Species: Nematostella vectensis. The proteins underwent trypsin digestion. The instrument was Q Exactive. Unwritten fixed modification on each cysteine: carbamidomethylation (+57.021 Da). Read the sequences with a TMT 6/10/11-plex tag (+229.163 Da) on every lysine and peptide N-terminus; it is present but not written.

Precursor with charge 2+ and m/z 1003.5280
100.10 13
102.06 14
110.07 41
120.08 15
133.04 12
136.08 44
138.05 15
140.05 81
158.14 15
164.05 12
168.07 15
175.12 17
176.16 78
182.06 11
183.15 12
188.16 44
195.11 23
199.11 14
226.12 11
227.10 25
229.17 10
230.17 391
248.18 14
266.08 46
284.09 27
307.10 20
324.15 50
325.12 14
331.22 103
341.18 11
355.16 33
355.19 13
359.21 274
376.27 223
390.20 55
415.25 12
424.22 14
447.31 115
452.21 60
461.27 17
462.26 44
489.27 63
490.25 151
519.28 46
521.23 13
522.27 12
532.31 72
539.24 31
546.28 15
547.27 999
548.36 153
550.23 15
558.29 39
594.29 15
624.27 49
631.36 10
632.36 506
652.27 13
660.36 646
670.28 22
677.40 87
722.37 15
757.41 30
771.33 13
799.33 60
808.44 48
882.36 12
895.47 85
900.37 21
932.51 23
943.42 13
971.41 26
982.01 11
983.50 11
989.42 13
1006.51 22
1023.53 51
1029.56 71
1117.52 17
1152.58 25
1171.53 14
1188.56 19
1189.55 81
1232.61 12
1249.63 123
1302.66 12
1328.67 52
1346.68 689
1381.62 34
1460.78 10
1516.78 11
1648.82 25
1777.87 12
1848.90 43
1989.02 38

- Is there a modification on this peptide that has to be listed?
  Nope.

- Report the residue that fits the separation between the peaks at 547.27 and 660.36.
  Taking the difference yields 113.09, in agreement with leucine or isoleucine (L/I), residue mass 113.08.

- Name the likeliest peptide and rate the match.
  EMGIPPEQSMETAK
Probability: 90%

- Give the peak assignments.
  102.06 is immonium E, 195.11 is internal PP, 199.11 is internal PE-CO, 227.10 is internal PE, 230.17 is tag ion, 324.15 is internal PPE, 331.22 is a1, 355.16 is internal PEQ, 359.21 is b1, 376.27 is y1, 447.31 is y2, 452.21 is internal PPEQ, 462.26 is a2, 490.25 is b2, 519.28 is a3, 539.24 is internal PPEQS, 547.27 is b3, 548.36 is y3, 632.36 is a4, 660.36 is b4, 670.28 is internal PPEQSM, 677.40 is y4, 757.41 is b5, 808.44 is y5, 895.47 is y6, 983.50 is b7, 1006.51 is y7-NH3, 1023.53 is y7, 1152.58 is y8, 1232.61 is y9-NH3, 1249.63 is y9, 1328.67 is y10-H2O, 1346.68 is y10, 1516.78 is y12

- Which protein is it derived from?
  Actin-related protein 3 (NEMVEDRAFT_v1g165941, A7S3B3), residues 212 to 225.